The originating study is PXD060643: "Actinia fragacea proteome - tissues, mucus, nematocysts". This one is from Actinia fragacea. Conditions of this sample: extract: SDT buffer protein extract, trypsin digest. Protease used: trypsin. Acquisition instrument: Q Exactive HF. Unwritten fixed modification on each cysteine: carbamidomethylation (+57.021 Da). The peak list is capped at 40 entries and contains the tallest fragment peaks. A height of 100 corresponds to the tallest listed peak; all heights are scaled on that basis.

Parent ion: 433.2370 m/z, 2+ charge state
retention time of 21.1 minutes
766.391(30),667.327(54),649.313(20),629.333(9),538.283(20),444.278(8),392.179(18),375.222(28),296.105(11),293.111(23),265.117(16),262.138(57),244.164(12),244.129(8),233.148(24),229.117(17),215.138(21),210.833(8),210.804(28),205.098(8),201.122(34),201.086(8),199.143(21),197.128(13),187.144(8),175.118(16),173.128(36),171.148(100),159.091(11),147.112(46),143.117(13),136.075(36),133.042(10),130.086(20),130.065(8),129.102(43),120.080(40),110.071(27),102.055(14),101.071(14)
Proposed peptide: VVEYIDK
Est. probability: 99%
Precursor error: +0.2 ppm | Matched intensity: 64% | Bond coverage: 6 of 6 | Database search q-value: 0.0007 | Source protein: Serine hydroxymethyltransferase (LOC116295461, A0A6P8HUZ8) | Residues: 434-440 | Neutral mass: 864.459 Da | Residues whose order the peaks leave open: none
Ion assignments: 102.06 imm E; 129.10 y1-H2O; 130.09 y1-NH3; 136.08 imm Y; 147.11 y1; 171.15 a2; 199.14 b2; 201.12 int. VE-CO; 229.12 int. VE; 244.13 y2-H2O; 262.14 y2; 265.12 int. EY-CO; 293.11 int. EY; 375.22 y3; 392.18 int. VEY; 538.28 y4; 649.31 y5-H2O; 667.33 y5; 766.39 y6